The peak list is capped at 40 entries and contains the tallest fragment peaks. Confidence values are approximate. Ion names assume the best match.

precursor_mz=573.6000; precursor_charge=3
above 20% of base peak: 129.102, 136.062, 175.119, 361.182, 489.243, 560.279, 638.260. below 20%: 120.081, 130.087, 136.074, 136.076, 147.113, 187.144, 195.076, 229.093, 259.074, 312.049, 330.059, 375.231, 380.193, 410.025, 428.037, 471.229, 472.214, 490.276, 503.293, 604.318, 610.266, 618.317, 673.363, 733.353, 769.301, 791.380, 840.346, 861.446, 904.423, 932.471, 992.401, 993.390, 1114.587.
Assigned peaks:
175.119,y1 +R
361.182,y3 +GE
489.243,y4 +Q
560.279,y5 +A
673.363,y6 +L
861.446,y8 +ST
932.471,y9 +A
471.229,y4-H2O
472.214,y4-NH3
259.074,b2-H2O
638.260,b5-H2O
769.301,b6-H2O
840.346,b7-H2O
380.193,internal LEH
Suggested sequence: EM[+15.9949]LEHMASTLAQGER, probability 98%
PTMs: oxidation on M2
Theoretical neutral mass: 1717.7764 Da
Cleavages seen: 7 of 14
Protein: Integration host factor subunit beta (ihfB, A6T704)
Location: 28-42
Protein's organism: Klebsiella pneumoniae

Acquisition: Taxon: Klebsiella pneumoniae. Sample details: extract: phosphopeptide enrichment. Peptides were produced with trypsin as the protease. Instrument | TripleTOF 5600.